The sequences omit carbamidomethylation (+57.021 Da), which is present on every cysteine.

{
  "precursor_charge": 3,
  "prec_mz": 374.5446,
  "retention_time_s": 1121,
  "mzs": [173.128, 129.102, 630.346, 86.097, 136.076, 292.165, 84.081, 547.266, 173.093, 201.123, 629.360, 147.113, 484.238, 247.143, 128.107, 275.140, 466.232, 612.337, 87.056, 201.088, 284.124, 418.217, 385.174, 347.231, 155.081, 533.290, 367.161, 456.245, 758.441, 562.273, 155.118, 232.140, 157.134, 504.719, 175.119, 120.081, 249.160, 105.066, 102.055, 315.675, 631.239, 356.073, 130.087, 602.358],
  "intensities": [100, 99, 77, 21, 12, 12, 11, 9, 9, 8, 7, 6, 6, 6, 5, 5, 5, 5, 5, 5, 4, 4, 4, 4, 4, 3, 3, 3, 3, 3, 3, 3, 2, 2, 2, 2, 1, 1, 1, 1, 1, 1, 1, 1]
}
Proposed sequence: SIYKPGQ(deam)TVK
Match confidence: 0.95
Mods: deamidation on Q7; Theoretical neutral mass: 1120.6128 Da; Precursor error: -0.8 ppm; Matched intensity: 81%; Bonds covered: 6 of 9; Protein match: Alpha-2-macroglobulin (A2M, P01023); Residues: 136-145; Organism: Homo sapiens; Measured neutral mass: 1120.612 Da; Stretches of unproven order: S1-I2, G6-Q7, T8-V9
Annotated peaks:
  84.081 imm K-17
  86.097 imm L/I
  129.102 y_1-18
  130.087 y_1-17
  136.076 imm Y
  147.113 y_1
  155.081 int. PG
  173.128 a_2
  201.123 b_2
  284.124 int. PGQ(deam)
  292.165 int. YK
  315.675 y_6^2
  347.231 y_3
  385.174 int. PGQ(deam)T
  484.238 int. PGQ(deam)TV
  533.290 y_5
  612.337 y_6-18
  630.346 y_6
  758.441 y_7

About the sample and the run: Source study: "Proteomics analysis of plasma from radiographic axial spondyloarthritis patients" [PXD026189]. Organism: Homo sapiens. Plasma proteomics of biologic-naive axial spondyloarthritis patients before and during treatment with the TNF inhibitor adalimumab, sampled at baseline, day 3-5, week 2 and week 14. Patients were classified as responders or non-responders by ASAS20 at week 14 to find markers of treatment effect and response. The protease here was trypsin. The measurements were made on Q Exactive HF.